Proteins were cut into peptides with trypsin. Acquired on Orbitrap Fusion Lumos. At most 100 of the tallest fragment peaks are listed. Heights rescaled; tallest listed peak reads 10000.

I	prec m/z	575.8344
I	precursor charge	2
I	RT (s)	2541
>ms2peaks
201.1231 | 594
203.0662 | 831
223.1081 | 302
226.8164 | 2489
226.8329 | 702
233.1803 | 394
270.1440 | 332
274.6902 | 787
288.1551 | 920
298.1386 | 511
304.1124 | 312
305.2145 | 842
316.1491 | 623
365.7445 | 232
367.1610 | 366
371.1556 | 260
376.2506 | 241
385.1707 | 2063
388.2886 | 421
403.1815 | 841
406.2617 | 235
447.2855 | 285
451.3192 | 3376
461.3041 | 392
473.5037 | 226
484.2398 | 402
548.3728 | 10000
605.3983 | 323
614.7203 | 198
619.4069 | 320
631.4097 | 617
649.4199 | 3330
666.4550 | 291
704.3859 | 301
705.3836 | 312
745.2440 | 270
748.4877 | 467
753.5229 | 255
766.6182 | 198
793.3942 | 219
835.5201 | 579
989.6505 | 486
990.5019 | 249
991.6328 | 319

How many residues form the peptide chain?
8 amino acid residues.

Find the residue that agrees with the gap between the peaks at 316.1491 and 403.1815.
Gap 87.0324: serine (S), residue mass 87.0320.

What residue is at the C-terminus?
Residue: lysine (K).

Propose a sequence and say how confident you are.
SDISVTPK[TMTpro]
Match probability: 0.99

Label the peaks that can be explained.
201.1231 [internal IS], 203.0662 [b(2)], 288.1551 [a(3)], 298.1386 [b(3)-H2O], 305.2145 [cleaved tag], 316.1491 [b(3)], 365.7445 [y(4)-H2O^2+], 385.1707 [b(4)-H2O], 403.1815 [b(4)], 451.3192 [y(1)], 484.2398 [b(5)-H2O], 548.3728 [y(2)], 631.4097 [y(3)-H2O], 649.4199 [y(3)], 748.4877 [y(4)], 835.5201 [y(5)]

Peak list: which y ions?
y1, y2, y3, y4 and y5.

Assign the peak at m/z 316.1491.
It is b(3) at m/z 316.1491: the first 3 residues (SDI), charge 1+.

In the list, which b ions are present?
b2, b3 and b4.